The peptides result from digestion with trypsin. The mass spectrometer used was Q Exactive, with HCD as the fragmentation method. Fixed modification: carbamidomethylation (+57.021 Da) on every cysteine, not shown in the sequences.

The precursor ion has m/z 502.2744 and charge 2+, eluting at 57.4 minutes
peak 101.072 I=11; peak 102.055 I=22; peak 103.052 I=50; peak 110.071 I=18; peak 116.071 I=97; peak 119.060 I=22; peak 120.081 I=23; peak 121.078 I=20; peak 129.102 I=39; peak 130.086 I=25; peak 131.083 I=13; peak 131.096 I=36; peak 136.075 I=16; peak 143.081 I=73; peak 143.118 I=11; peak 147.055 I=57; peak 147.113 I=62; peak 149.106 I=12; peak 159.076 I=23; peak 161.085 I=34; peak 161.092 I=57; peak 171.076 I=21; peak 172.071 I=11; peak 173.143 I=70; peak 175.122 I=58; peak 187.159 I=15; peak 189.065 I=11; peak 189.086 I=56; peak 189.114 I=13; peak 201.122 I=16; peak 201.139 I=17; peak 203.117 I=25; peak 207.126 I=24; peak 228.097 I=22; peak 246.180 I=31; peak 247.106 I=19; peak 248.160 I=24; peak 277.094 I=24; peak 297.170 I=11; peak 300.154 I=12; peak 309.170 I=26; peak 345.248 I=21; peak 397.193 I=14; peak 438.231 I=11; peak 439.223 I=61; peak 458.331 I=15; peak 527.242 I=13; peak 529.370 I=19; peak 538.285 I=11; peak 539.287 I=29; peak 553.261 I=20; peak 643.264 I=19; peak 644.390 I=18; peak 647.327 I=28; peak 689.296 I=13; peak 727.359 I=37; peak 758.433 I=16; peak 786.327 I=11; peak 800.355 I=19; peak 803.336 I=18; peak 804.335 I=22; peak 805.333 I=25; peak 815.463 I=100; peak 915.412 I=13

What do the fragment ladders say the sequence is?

Precursor m/z = 502.2744, charge = 2+, neutral mass = 1002.534 Da.

Take water plus a proton (19.018) as the start and read the y series from the C-terminus:
y1 147.113: +128.095 = K
y2 246.180: +99.067 = V
y3 345.248: +99.068 = V
y4 458.331: +113.083 = L/I
y5 529.370: +71.039 = A
y6 644.390: +115.020 = D
y7 758.433: +114.043 = N
y8 815.463: +57.030 = G
Last y -> MH+ (whole peptide): 188.08 = a gap that fits G + M, or S + T (order open)

Putting the steps together: <188.08>GNDALVVK. This is not a full sequence. L is written for L/I.

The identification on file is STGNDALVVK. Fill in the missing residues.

188.08 = ST (calculated 188.080)
The peptide's calculated mass is 1002.535 Da.

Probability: 99%
Fragment ions: 129.102 [y1-H2O], 130.086 [y1-NH3], 147.113 [y1], 161.092 [a2], 171.076 [b2-H2O], 189.086 [b2], 228.097 [b3-H2O], 246.180 [y2], 300.154 [internal DAL], 345.248 [y3], 458.331 [y4], 529.370 [y5], 644.390 [y6], 758.433 [y7], 815.463 [y8]